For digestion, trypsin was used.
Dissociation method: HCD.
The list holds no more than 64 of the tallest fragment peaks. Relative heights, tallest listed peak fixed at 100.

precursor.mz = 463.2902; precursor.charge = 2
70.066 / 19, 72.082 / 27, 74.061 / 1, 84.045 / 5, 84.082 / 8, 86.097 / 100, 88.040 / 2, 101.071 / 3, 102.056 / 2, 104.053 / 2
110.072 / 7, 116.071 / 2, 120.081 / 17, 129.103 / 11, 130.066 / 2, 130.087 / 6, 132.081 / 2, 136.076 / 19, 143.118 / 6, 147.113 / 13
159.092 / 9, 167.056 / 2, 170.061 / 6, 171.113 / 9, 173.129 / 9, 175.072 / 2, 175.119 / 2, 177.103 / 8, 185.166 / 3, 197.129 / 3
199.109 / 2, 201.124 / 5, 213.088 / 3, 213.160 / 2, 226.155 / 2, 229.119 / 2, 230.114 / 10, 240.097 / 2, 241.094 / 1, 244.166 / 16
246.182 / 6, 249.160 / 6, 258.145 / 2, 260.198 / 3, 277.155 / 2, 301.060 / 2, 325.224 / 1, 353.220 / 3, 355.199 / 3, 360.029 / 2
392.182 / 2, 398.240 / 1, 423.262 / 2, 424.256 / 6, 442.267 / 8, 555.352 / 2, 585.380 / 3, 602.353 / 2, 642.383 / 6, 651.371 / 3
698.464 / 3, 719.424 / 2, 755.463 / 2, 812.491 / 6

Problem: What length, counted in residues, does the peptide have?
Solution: A total of 9 residues.

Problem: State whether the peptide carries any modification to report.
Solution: No, none to report.

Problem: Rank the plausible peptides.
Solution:
  LGLSIPTPK (0.99)

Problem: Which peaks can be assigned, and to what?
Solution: 147.113 [y1]; 244.166 [y2]; 442.267 [y4]; 555.352 [y5]; 642.383 [y6]; 755.463 [y7]; 812.491 [y8]; 171.113 [b2]; 129.103 [y1-H2O]; 130.087 [y1-NH3]; 226.155 [y2-H2O]; 424.256 [y4-H2O]; 353.220 [b4-H2O]; 143.118 [a2]; 173.129 [int. LS-CO]; 199.109 [int. PT]; 201.124 [int. LS]; 258.145 [int. GLS]; 70.066 [Imm-P]; 74.061 [Imm-T]; 84.082 [Imm-K-NH3]; 86.097 [Imm-L/I]

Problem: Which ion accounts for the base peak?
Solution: It is Imm-L/I at m/z 86.097: the immonium ion of leucine or isoleucine.

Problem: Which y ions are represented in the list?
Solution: y1, y2, y4, y5, y6, y7 and y8.